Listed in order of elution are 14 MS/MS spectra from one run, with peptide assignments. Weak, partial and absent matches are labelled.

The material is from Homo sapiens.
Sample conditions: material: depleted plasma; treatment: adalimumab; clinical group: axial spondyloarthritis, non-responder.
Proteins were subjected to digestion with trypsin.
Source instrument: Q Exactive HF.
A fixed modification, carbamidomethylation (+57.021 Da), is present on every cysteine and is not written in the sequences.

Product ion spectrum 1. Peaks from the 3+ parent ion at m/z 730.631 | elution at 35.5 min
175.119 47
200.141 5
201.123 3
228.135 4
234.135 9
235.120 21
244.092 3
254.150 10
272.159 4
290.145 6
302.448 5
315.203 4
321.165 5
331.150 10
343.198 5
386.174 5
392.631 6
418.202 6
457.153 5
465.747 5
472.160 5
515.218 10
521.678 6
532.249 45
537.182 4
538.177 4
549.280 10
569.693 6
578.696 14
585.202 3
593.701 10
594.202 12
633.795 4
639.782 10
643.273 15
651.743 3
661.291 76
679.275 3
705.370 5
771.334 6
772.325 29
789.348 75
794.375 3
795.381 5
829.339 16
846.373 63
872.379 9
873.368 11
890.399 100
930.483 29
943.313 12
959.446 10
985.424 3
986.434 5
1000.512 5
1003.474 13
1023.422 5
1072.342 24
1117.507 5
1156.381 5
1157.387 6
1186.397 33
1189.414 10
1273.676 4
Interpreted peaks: -
Possible identities: unassigned

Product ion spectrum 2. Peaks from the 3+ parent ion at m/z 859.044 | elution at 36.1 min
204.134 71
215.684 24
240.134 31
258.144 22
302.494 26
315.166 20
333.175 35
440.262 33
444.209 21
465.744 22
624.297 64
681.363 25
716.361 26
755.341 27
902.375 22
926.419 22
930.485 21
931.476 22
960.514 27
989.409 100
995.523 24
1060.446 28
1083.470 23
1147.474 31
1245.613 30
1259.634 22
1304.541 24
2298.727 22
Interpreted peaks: y2 = 204.13, b2-H2O = 240.13, b2 = 258.14, y3-H2O = 315.17, y3 = 333.18, y4-NH3 = 444.21, y5 = 624.30, b5 = 681.36, y6 = 755.34, y7 = 902.38, y8 = 989.41, b8 = 995.52, y9 = 1060.45, y10 = 1147.47
Possible identities:
  KELFYKADGESCSASM[Oxidation]MYQEGK 0.90
  KELFYKADGESCSASMM[Oxidation]YQEGK 0.10
These differ only in where the modification sits.

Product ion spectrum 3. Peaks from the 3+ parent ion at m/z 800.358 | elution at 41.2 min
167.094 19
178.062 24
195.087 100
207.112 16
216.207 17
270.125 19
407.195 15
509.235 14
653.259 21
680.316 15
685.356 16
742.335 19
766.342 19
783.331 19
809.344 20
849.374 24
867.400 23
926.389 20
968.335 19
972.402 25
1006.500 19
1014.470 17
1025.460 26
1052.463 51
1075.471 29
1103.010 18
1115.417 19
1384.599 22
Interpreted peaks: -
Possible identities: unknown

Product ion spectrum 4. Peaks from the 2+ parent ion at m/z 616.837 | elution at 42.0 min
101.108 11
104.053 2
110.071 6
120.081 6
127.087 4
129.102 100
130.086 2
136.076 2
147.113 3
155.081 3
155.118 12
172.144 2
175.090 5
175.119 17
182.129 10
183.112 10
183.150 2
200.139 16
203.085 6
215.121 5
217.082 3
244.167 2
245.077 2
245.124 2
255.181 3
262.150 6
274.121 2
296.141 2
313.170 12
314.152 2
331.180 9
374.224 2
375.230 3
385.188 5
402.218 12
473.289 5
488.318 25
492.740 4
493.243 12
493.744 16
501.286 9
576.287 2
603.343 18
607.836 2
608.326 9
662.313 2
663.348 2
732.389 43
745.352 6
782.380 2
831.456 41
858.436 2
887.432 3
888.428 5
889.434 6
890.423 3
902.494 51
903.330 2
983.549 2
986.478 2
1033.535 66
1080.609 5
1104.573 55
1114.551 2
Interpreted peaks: a1 = 101.11, imm(M) = 104.05, a2 = 172.14, int(AM-CO) = 175.09, y1 = 175.12, b2-H2O = 182.13, b2-NH3 = 183.11, b2 = 200.14, int(AM) = 203.09, int(ED-CO) = 217.08, int(ED) = 245.08, y2-NH3 = 245.12, y2 = 262.15, int(AMA) = 274.12, b3-H2O = 313.17, b3-NH3 = 314.15, b3 = 331.18, a4 = 374.22, y3 = 375.23, b4-NH3 = 385.19, b4 = 402.22, a5 = 473.29, y4 = 488.32, b5 = 501.29, y5 = 603.34, p-H2O(2+) = 607.84, p-NH3(2+) = 608.33, y6 = 732.39, b7 = 745.35, y7 = 831.46, b8 = 858.44, y8 = 902.49, y9 = 1033.54, y10 = 1104.57
Possible identities:
  KAMAVEDIISR 0.99

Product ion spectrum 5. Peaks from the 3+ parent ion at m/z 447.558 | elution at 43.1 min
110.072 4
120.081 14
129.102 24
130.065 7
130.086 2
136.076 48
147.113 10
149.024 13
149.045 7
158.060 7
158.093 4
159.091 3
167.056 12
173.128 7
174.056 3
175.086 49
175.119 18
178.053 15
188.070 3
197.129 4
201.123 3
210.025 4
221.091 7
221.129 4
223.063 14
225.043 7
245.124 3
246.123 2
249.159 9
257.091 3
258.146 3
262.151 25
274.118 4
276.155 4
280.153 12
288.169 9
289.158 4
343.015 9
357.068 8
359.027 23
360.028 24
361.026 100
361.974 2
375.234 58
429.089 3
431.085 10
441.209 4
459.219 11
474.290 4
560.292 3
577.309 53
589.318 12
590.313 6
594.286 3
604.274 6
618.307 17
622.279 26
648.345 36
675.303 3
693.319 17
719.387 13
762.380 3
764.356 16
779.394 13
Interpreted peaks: -
Possible identities: unassigned

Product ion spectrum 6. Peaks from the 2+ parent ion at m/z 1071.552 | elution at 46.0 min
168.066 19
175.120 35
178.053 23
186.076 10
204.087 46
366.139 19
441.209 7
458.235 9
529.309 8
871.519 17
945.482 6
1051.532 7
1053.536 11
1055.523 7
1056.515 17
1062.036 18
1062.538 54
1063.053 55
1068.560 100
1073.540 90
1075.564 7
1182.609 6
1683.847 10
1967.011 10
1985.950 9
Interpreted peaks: -
Possible identities: unidentified

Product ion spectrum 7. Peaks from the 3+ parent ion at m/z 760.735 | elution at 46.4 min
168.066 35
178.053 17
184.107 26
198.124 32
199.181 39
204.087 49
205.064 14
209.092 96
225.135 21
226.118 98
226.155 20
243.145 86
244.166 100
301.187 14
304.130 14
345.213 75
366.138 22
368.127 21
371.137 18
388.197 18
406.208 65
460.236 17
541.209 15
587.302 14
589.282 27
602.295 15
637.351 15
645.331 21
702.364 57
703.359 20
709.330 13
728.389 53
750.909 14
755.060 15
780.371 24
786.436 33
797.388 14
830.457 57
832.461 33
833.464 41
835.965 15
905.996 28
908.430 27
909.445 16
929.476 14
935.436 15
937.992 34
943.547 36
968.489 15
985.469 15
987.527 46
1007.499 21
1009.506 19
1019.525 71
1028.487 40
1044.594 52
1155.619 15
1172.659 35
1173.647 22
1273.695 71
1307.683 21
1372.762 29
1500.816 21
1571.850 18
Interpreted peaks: int(GM[Oxidation]) = 205.06, b2-H2O = 225.14, b2-NH3 = 226.12, y2-H2O = 226.16, b2 = 243.15, y2 = 244.17, int(GM[Oxidation]V) = 304.13, y3 = 345.21, int(YGM[Oxidation]) = 368.13, b3-H2O = 388.20, b3 = 406.21, y4 = 460.24, y5 = 589.28, y11(2+) = 637.35, b6-CH4SO = 645.33, y6 = 702.36, b6 = 709.33, y13(2+) = 750.91, p-NH3(3+) = 755.06, b7 = 780.37, y14(2+) = 786.44, y7 = 830.46, y15(2+) = 835.97, y17-CH4SO(2+) = 906.00, b8 = 908.43, y17-NH3(2+) = 929.48, y17(2+) = 937.99, y8 = 943.55, b17(2+) = 968.49, y18-CH4SO(2+) = 987.53, b9 = 1007.50, y18(2+) = 1019.53, y9 = 1044.59, y10-NH3 = 1155.62, y10 = 1172.66, y11 = 1273.70, y12 = 1372.76, y13 = 1500.82, y14 = 1571.85
Possible identities:
  NKYGM[Oxidation]VAQVTQTLKLEDTPK 0.99

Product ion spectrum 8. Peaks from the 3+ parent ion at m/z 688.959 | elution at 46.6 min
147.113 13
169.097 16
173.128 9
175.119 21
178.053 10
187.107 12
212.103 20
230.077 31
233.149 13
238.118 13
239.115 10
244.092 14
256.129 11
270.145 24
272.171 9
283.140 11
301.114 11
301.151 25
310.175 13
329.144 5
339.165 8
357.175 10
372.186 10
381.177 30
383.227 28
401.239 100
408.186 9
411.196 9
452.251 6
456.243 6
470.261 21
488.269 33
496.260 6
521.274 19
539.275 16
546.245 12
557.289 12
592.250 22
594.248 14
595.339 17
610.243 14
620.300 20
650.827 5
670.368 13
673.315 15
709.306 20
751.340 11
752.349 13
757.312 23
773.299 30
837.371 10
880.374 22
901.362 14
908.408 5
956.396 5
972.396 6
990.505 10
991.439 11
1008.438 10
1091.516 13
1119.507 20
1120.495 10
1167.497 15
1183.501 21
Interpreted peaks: y1 = 175.12, b3 = 230.08, a4 = 301.15, b4 = 329.14, y4-CH4SO = 546.25, y9(2+) = 592.25, y4 = 610.24, y5-CH4SO = 709.31, y5 = 773.30, y6 = 901.36, y7 = 972.40, y9 = 1183.50
Possible identities:
  GGDVASMYTPNAQYCQM[Oxidation]R 0.90

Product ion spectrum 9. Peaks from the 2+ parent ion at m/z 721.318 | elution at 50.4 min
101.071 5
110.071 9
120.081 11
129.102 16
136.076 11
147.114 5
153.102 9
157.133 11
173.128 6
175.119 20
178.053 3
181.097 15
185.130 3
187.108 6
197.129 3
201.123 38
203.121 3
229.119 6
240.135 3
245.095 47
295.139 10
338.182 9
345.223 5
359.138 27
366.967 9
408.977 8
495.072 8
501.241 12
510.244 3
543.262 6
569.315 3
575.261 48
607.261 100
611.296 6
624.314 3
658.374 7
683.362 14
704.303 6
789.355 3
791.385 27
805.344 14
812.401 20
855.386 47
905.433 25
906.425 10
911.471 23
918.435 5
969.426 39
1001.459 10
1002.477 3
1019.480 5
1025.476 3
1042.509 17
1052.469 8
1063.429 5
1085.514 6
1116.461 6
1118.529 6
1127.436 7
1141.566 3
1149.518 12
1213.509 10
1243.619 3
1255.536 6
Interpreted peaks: imm(Y) = 136.08, y1 = 175.12, a2 = 201.12, b2 = 229.12, y2 = 338.18, int(PM[Oxidation]N) = 359.14, y9-CH4SO(2+) = 575.26, y9(2+) = 607.26, y4 = 611.30, y6-CH4SO = 791.39, y6 = 855.39, y7-CH4SO = 905.43, y7 = 969.43, y8-CH4SO = 1052.47, y8 = 1116.46, y9-CH4SO = 1149.52, y9 = 1213.51
Possible identities:
  DIPM[Oxidation]NPM[Oxidation]CIYR 0.99
Another precursor seems to contribute: M[Oxidation]RPSTDTITVMVENSHGLR (3+), giving y3 = 345.22, y5 = 569.32, y6 = 683.36, b6 = 704.30, y7 = 812.40, y8 = 911.47, b8 = 918.44, b9 = 1019.48, y9 = 1042.51

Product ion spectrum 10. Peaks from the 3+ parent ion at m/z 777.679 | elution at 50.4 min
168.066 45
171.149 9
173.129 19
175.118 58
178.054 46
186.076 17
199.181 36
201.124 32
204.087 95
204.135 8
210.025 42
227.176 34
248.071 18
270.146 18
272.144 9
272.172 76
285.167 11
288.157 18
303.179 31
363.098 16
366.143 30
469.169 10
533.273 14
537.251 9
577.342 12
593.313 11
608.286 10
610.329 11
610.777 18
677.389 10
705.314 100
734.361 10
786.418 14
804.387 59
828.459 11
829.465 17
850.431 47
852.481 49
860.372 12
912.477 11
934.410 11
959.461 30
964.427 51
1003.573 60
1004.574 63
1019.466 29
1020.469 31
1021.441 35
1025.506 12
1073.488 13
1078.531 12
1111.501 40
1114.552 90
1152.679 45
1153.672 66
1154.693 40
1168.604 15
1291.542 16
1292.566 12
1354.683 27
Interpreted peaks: y1 = 175.12, b2 = 285.17, y2 = 303.18, y4 = 533.27, b9(2+) = 537.25, b5-NH3 = 593.31, b5 = 610.33, b10(2+) = 610.78, y6 = 705.31, y7 = 804.39, b8 = 959.46, y8 = 964.43, b9 = 1073.49, y9 = 1111.50
Possible identities:
  QRPEVFSDNM[Oxidation]FCVGDETQR 0.99

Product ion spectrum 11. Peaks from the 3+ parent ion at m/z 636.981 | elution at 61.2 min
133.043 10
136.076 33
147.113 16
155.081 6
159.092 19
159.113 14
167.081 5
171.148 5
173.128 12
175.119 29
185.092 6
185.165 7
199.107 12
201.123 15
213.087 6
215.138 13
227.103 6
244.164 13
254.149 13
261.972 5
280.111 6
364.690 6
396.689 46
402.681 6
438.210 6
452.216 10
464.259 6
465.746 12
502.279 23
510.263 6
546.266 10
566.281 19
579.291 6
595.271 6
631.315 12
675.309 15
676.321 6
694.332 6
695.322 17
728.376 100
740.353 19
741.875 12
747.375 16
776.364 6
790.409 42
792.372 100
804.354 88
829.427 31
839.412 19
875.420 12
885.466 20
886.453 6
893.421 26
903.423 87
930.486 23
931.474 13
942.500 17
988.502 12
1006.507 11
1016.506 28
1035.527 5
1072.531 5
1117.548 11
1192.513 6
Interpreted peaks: y1 = 175.12, int(TP) = 199.11, int(LT) = 215.14, int(PE) = 227.10, y6-CH4SO(2+) = 364.69, y6(2+) = 396.69, b6(2+) = 402.68, y7-H2O(2+) = 438.21, b7(2+) = 452.22, y4-CH4SO = 502.28, b4 = 546.27, y4 = 566.28, b5 = 675.31, y5 = 695.32, y6-CH4SO = 728.38, b6-CH4SO = 740.35, a6 = 776.36, y6 = 792.37, b6 = 804.35, y7-CH4SO = 829.43, y7-H2O = 875.42, y7 = 893.42, b7 = 903.42, y8-CH4SO = 942.50, y8-H2O = 988.50, y8 = 1006.51, b8 = 1016.51, b9 = 1117.55
Possible identities:
  M[Oxidation]REIEEVLTPEMLM[Oxidation]R 0.70
  M[Oxidation]REIEEVLTPEM[Oxidation]LMR 0.30
These differ only in where the modification sits.

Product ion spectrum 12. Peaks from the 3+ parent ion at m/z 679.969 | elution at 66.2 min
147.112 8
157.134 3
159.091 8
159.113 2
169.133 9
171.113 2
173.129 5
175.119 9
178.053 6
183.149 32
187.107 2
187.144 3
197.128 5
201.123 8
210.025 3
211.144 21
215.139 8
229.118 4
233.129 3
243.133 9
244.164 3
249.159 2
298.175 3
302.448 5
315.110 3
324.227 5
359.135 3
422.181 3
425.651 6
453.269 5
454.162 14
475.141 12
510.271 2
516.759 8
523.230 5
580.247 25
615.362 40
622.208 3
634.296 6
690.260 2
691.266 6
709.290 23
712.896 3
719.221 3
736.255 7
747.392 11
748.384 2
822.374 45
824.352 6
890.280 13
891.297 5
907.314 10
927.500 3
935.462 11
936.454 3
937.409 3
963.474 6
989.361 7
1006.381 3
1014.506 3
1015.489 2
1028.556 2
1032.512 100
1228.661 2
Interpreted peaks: int(VP-CO) = 169.13, y1 = 175.12, int(PI-CO) = 183.15, int(VP) = 197.13, int(PI) = 211.14, int(LE-CO) = 215.14, int(LE) = 243.13, b3 = 315.11, int(PIL) = 324.23, y3 = 422.18, int(PILE) = 453.27, b4 = 475.14, y9(2+) = 516.76, y4 = 523.23, y5 = 580.25, b5 = 622.21, int(PCFNNG) = 690.26, y6 = 709.29, b6-NH3 = 719.22, b6 = 736.26, y7 = 822.37, b8-NH3 = 890.28, b8 = 907.31, y8 = 935.46, b9-NH3 = 989.36, b9 = 1006.38, y9-H2O = 1014.51, y9-NH3 = 1015.49, y9 = 1032.51
Possible identities:
  CGPCFNNGVPILEGTSCR 0.99

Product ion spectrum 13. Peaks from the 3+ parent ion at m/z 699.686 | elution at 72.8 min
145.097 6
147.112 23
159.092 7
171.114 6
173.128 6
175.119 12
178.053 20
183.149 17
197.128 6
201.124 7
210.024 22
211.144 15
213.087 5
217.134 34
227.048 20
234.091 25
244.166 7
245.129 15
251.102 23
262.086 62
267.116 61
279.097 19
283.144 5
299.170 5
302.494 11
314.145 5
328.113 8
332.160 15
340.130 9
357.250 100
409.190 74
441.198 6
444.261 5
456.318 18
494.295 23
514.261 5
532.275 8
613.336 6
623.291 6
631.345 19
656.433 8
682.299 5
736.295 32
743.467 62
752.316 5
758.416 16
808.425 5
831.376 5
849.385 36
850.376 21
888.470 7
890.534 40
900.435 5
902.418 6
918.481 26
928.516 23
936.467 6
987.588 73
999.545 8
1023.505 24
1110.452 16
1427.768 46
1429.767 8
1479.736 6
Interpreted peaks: -
Possible identities: no reliable match

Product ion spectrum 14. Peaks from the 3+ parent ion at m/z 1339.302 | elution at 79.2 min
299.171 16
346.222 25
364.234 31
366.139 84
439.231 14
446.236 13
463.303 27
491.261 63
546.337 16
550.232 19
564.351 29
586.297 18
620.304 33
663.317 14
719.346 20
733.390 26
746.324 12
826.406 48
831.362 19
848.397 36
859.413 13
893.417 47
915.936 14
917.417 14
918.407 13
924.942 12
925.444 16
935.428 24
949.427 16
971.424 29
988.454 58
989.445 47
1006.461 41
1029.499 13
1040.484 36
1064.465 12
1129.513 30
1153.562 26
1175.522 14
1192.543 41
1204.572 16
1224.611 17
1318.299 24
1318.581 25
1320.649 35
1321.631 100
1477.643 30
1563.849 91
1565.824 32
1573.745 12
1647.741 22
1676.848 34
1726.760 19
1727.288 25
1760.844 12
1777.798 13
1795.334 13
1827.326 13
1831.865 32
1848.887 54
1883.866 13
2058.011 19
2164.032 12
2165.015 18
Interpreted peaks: b3-H2O = 346.22, b3 = 364.23, b4 = 463.30, b5-H2O = 546.34, b5 = 564.35, y5 = 719.35, y7 = 949.43, b18-NH3(2+) = 971.42, y17(2+) = 1029.50, y8 = 1064.47, y19(2+) = 1153.56, y11 = 1477.64, y13 = 1647.74, y30(2+) = 1726.76, y14 = 1760.84, b32(2+) = 1777.80, y17 = 2058.01
Possible identities:
  HLIVTPSGCGEQNM[Oxidation]IGM[Oxidation]TPTVIAVHYLDETEQWEK 0.90